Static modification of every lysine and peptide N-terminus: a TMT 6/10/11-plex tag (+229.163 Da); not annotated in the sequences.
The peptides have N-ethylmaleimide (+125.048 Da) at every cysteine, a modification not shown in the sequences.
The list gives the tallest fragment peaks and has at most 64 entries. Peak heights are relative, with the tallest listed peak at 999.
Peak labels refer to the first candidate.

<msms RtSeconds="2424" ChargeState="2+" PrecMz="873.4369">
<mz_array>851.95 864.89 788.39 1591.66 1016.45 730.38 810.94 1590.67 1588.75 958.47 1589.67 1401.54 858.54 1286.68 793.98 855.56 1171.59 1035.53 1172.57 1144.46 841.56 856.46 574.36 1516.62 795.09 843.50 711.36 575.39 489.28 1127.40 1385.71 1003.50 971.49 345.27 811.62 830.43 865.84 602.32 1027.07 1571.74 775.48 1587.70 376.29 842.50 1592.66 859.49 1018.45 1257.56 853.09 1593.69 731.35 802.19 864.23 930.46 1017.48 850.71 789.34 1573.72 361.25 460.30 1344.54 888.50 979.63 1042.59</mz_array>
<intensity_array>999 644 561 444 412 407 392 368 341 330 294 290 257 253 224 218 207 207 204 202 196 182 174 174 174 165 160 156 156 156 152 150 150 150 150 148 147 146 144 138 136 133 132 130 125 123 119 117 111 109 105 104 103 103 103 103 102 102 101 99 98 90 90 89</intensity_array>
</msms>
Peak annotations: 376.29 [y(1) +K] | 788.39 [y(4) +PSC] | 1016.45 [y(5) +C] | 1144.46 [y(6) +Q] | 1257.56 [y(7) +L] | 1344.54 [y(8) +S] | 1401.54 [y(9) +G] | 345.27 [b(1) +D] | 489.28 [b(3) +GS] | 602.32 [b(4) +L] | 730.38 [b(5) +Q] | 958.47 [b(6) +C] | 574.36 [a(4)] | 930.46 [a(6)] | 864.89 [precursor-H2O++] | 731.35 [b(5) isotope] | 789.34 [y(4) isotope] | 1017.48 [y(5) isotope]
Peptide matches:
#1 DGSLQCPSCK, probability 0.99
Modified residues: only the fixed ones | Chemical formula: C68[13C]8H122N16[15N]2O24S2 | Calculated monoisotopic mass: 1744.8530 Da | Error: +3.6 ppm | Backbone bonds with an ion: 7 of 9 | Protein match: Probable E3 ubiquitin-protein ligase DTX2 (Dtx2, Q8R3P2) | Species: Mus musculus | Neutral mass: 1744.859 Da | Residues the ladder does not order: P7-C9

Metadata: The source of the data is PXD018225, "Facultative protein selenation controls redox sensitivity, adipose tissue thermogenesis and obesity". The sample comes from Mus musculus. The protease here was trypsin. Precursors were fragmented using CID; instrument: LTQ Orbitrap Velos. Fragment m/z values are accurate only to about 0.5.